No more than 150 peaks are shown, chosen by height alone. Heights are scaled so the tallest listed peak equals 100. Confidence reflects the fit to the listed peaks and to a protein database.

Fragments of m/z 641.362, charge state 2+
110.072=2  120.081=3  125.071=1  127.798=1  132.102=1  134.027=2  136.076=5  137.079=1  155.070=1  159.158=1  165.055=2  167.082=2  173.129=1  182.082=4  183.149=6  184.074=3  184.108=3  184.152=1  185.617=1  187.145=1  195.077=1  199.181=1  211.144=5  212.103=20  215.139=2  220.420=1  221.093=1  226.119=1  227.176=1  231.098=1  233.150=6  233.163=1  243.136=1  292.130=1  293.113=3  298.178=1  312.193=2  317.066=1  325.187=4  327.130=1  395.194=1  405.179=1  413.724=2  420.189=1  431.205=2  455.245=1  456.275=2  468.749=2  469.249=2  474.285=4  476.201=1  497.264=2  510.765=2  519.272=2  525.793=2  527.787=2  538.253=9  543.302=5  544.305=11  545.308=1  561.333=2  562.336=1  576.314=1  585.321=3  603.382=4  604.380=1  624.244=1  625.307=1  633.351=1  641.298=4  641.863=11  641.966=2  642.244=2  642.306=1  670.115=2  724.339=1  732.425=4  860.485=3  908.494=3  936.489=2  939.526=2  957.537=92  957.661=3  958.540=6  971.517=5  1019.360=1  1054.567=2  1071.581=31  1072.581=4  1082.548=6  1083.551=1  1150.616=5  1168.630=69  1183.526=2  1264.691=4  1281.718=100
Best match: IPNPQERTLTL
Match confidence: very strong, 99%
Alternative assignments: none found
Modifications: none
Calculated monoisotopic mass: 1280.7089 Da
Share of listed intensity explained: 71%
Cleavages seen: 9 of 10
Source protein: Heat shock protein HSP 90-beta (HSP90AB1, P08238)
Position in protein: 76-86
Protein's organism: Homo sapiens
Identified fragments:
132.102,y1
183.149,a2
184.108,internal-PN-CO
184.152,a2 13C
211.144,b2
212.103,internal-PN
215.139,y2-H2O
226.119,internal-PQ
233.150,y2
325.187,b3
468.749,b8++
603.382,y5
604.380,y5 13C
732.425,y6
860.485,y7
908.494,a8
936.489,b8
939.526,y8-H2O
957.537,y8
958.540,y8 13C
1071.581,y9
1072.581,y9 13C
1150.616,b10
1168.630,y10
1281.718,prec

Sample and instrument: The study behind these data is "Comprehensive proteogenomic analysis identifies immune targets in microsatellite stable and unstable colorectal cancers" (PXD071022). The sample under study is from Homo sapiens. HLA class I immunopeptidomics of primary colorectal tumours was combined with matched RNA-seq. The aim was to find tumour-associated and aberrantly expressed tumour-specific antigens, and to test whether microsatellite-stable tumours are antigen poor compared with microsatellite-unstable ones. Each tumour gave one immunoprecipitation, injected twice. Recorded for this sample: material: primary tumor tissue (rectum); clinical group: rectum adenocarcinoma; extract: HLA class I peptides (W6/32 immunoprecipitation). No protease step here; the peptides were measured undigested. Recorded on Orbitrap Ascend.